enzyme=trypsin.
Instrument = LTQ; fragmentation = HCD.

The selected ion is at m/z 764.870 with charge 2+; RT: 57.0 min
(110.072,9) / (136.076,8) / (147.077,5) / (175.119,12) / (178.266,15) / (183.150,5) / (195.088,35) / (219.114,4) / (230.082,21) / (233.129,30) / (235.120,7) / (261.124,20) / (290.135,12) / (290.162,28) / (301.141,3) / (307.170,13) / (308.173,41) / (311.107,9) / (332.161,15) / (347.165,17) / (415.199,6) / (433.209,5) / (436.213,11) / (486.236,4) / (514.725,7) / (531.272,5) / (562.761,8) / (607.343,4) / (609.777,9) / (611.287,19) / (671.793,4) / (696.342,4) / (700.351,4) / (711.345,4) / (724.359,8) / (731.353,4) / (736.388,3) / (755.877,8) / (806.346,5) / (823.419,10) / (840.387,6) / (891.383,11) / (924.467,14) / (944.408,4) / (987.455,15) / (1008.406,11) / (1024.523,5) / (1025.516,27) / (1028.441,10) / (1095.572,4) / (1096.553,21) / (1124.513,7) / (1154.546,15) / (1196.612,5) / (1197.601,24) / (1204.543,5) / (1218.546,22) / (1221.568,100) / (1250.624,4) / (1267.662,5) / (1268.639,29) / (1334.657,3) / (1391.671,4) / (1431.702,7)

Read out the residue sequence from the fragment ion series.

In neutral form, the 2+ precursor at m/z 764.870 has a mass of 1527.725 Da.

y ions read from the C-terminal end; the starting point is water plus a proton (19.018):
y1 175.119: +156.101 = R
y(n) 711.345: +536.226 = a gap that this step does not resolve
y(n) 840.387: +129.042 = E
y(n) 987.455: +147.068 = F
y(n) 1124.513: +137.058 = H
y(n) 1221.568: +97.055 = P
y(n) 1334.657: +113.089 = L/I
y(n) 1391.671: +57.014 = G
Going from the last y ion to the whole peptide (MH+): 137.06 = H

b series read N-terminus first; origin at a proton (1.007):
b2 195.088: +194.081 = maybe G + H; order not shown
b3 308.173: +113.085 = L/I

Result: HGLPHFE(536.226 Da)R, incomplete where a mass is shown. L = Leu or Ile.

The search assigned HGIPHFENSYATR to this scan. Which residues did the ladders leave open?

536.226: NSYAT, 536.223 by calculation
The peptide's calculated mass is 1527.722 Da.

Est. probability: 99%
Interpreted peaks:
  110.072 Imm-H
  136.076 Imm-Y
  175.119 y1
  195.088 b2
  235.120 PH internal
  290.162 b3-18
  308.173 b3
  562.761 y9^2
  611.287 y10^2
  696.342 y12^2
  711.345 y6
  840.387 y7
  987.455 y8
  1124.513 y9
  1204.543 y10-17
  1221.568 y10
  1334.657 y11
  1391.671 y12